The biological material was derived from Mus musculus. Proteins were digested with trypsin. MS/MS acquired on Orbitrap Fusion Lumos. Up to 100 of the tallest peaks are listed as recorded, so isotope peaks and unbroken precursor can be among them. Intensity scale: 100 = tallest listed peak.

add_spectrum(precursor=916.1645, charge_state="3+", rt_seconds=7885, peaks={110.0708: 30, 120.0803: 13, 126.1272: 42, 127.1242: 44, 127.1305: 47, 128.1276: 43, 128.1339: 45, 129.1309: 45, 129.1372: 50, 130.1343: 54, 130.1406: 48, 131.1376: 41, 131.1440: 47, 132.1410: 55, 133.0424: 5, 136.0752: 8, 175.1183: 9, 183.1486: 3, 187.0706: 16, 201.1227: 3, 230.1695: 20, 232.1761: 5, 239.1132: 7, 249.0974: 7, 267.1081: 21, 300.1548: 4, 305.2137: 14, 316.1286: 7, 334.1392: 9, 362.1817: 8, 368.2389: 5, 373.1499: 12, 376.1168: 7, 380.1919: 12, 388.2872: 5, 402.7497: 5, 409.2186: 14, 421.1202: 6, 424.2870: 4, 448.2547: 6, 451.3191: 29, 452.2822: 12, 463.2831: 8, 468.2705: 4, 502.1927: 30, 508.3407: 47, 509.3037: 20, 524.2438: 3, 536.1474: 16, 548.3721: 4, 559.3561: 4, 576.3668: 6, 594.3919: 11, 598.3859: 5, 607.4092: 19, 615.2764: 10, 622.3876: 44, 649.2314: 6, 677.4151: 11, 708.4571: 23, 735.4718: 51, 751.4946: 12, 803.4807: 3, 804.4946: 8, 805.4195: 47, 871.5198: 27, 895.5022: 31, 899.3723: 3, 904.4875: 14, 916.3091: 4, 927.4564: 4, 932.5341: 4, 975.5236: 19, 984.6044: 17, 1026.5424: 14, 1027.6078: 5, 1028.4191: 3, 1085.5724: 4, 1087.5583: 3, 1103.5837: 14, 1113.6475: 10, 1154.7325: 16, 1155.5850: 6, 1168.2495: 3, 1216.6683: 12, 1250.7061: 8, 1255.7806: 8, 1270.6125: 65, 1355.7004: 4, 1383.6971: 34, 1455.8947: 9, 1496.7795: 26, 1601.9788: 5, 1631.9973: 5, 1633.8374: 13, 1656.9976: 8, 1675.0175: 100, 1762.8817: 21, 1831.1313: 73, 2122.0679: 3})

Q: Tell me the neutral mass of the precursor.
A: 2745.472 Da, where the mass equals 3 times (m/z − 1.00728).

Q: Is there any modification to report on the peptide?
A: Yes, this peptide carries a TMTpro tag on the N-terminus, carbamidomethylation on C5 and a TMTpro tag on K18.

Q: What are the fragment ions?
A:
* 1270.6125 = b(8)
* 132.1410 = tag reporter
* 130.1343 = tag reporter
* 735.4718 = b(4)
* 129.1372 = tag reporter
* 130.1406 = tag reporter
* 127.1305 = tag reporter
* 508.3407 = y(2)
* 131.1440 = tag reporter
* 128.1339 = tag reporter
* 129.1309 = tag reporter
* 622.3876 = b(3)
* 127.1242 = tag reporter
* 128.1276 = tag reporter
* 126.1272 = tag reporter
* 131.1376 = tag reporter
* 1383.6971 = b(9)
* 895.5022 = b(5)
* 110.0708 = imm. H
* 451.3191 = y(1)
* 871.5198 = y(5)
* 1496.7795 = b(10)
* 708.4571 = y(4)
* 1762.8817 = b(12)
* 267.1081 = HE internal
* 509.3037 = b(2)
* 607.4092 = y(3)
* 984.6044 = y(6)
* 536.1474 = C(cam)MED internal
* 305.2137 = intact tag
* 1026.5424 = b(6)
* 120.0803 = imm. F
* 1633.8374 = b(11)
* 380.1919 = IHE internal
* 452.2822 = b(1)
* 594.3919 = a(3)
* 1113.6475 = y(7)
* 362.1817 = IHE-H2O internal
* 136.0752 = imm. Y
* 1250.7061 = y(8)
* 239.1132 = HE-CO internal
* 376.1168 = MED internal
* 249.0974 = HE-H2O internal
* 421.1202 = C(cam)ME internal
* 1155.5850 = b(7)
* 133.0424 = imm. C(cam)
* 424.2870 = a(1)
* 1355.7004 = a(9)
* 2122.0679 = b(15)-H2O
* 201.1227 = TV internal

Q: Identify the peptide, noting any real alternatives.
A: (tmtpro)-FGIIC(cam)MEDLIHEIYTVGK(tmtpro) (99%)

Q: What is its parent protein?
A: Large ribosomal subunit protein uL30 (Rpl7, P14148), residues 204 to 221.